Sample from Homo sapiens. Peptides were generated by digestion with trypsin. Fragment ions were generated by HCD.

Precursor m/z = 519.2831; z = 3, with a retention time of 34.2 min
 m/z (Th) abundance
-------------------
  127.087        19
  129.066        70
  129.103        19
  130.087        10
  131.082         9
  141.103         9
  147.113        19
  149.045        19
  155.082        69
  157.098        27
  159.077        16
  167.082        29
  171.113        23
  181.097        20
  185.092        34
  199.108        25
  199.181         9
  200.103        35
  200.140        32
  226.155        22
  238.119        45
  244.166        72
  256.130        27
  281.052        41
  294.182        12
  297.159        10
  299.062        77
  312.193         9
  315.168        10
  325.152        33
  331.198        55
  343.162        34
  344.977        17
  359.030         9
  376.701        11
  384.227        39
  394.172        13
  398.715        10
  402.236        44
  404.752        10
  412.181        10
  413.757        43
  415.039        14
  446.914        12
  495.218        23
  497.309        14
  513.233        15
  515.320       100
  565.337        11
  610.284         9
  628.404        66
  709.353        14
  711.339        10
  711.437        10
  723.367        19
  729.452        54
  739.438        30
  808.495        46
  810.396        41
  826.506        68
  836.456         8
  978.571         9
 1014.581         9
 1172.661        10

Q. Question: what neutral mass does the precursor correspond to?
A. Evaluating 3 × (m/z − 1.00728) gives 1554.827 Da.

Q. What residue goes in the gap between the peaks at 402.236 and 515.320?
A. With a residue mass of 113.084, leucine or isoleucine (L/I) matches the gap of 113.084.

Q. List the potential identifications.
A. GAAPSASSTPTIIASPK
Probability: 0.99
Other possibilities: none found

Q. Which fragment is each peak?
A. 515.32 [y5]; 244.17 [y2]; 129.07 [b2]; 826.51 [y8]; 628.40 [y6]; 331.20 [y3]; 729.45 [y7]; 808.50 [y8-H2O]; 238.12 [int. APS-H2O]; 402.24 [y4]; 413.76 [y8(2+)]; 384.23 [y4-H2O]; 200.10 [b3]; 185.09 [int. PS]; 343.16 [int. PSAS]; 167.08 [int. PS-H2O]; 256.13 [int. APS]; 157.10 [y3-H2O(2+)]; 199.11 [int. TP]; 171.11 [int. TP-CO]; 226.16 [y2-H2O]; 181.10 [int. TP-H2O]; 147.11 [y1]; 129.10 [y1-H2O]; 159.08 [int. SA]; 497.31 [y5-H2O]; 294.18 [int. PTI-H2O]; 130.09 [y1-NH3]; 297.16 [b4]; 404.75 [y8-H2O(2+)]; 711.44 [y7-H2O]; 1172.66 [y12]; 131.08 [int. SA-CO]; 312.19 [int. PTI]; 1014.58 [y10]

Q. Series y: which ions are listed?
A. y1, y2, y3, y4, y5, y6, y7, y8, y10 and y12.

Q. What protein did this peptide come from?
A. Gamma-aminobutyric acid receptor subunit alpha-3 (GABRA3, P34903), residues 419 to 435.